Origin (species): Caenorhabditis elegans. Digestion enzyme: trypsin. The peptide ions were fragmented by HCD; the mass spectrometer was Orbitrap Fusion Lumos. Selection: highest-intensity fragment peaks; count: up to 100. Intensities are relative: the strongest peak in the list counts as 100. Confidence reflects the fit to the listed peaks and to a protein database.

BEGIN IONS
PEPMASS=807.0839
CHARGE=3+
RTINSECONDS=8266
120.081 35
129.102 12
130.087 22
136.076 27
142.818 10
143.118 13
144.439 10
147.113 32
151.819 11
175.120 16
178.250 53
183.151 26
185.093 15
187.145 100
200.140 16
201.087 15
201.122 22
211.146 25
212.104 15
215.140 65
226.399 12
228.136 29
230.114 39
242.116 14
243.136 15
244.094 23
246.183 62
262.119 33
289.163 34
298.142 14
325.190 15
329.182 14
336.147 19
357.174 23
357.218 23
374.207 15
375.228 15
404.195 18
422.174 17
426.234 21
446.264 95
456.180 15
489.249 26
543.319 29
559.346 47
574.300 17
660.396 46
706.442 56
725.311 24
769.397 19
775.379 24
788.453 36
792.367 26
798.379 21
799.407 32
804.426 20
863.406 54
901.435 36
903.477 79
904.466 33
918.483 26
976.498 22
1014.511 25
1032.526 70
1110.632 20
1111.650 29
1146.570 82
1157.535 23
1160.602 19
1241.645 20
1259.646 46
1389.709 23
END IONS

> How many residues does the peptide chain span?
21 amino acid residues.

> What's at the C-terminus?
Residue: lysine (K).

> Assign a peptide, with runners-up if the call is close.
TLTQVNFNLELNEDQTIAEVK
Posterior probability: 99%

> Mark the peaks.
147.113	y1+
246.183	y2+
375.228	y3+
446.264	y4+
559.346	y5+
660.396	y6+
788.453	y7+
903.477	y8+
1032.526	y9+
1146.570	y10+
1259.646	y11+
215.140	b2+
543.319	b5+
804.426	b7+
918.483	b8+
1160.602	b10+
129.102	y1-H2O+
130.087	y1-NH3+
357.218	y3-H2O+
1241.645	y11-H2O+
799.407	y14-H2O++
426.234	b4-H2O+
901.435	b8-NH3+
1014.511	b9-NH3+
187.145	a2+
200.140	internal QV-CO
201.087	internal AE
212.104	internal TQ-H2O
228.136	internal QV
230.114	internal TQ
243.136	internal LE
244.094	internal NE
262.119	internal NF
329.182	internal TQV
489.249	internal QVNF
120.081	immonium F

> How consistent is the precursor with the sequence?
A theoretical m/z of 807.0832 puts the error at +0.8 ppm.

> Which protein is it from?
UV excision repair protein RAD23 (rad-23, Q23451), residues 9 to 29.

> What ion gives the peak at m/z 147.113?
m/z 147.113, ion y1+, the last residue (K), charge 1+.

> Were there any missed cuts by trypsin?
There are none.